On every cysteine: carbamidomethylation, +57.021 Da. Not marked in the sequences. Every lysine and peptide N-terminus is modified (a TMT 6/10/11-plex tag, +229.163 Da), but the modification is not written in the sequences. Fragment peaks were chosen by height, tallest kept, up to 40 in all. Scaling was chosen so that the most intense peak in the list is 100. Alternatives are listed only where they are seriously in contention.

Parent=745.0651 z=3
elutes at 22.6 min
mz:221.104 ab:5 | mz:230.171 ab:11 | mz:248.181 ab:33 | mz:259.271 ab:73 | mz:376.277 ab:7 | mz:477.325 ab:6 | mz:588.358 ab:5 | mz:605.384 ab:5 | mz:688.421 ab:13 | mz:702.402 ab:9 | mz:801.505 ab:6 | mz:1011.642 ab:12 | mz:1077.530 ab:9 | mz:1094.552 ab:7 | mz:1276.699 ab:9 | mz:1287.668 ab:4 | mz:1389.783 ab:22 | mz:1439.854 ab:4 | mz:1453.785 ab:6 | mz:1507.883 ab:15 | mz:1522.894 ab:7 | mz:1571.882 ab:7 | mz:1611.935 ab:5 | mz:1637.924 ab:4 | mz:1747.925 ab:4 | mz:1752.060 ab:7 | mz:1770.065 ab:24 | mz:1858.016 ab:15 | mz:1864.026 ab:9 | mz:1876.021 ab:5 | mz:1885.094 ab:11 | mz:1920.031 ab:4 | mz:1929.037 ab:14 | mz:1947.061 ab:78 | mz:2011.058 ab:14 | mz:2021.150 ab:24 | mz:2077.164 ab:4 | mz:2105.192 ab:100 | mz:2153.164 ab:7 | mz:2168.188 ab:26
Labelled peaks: 230.171: tag ion, 376.277: y1, 477.325: y2, 588.358: y3-17, 605.384: y3, 688.421: y4-64, 801.505: y5-64, 1011.642: y7-64, 1094.552: b8-64, 1439.854: y11-64
Putative IDs:
  M(+15.99)HDTSGQRPIIM(+15.99)QTK (confidence 0.60)
  another sequence or form (confidence 0.40)

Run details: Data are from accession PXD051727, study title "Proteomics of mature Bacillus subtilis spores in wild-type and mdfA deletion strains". The sample material stems from Bacillus subtilis PY79. Protease used: trypsin. Tandem mass spectra were obtained on Orbitrap Fusion.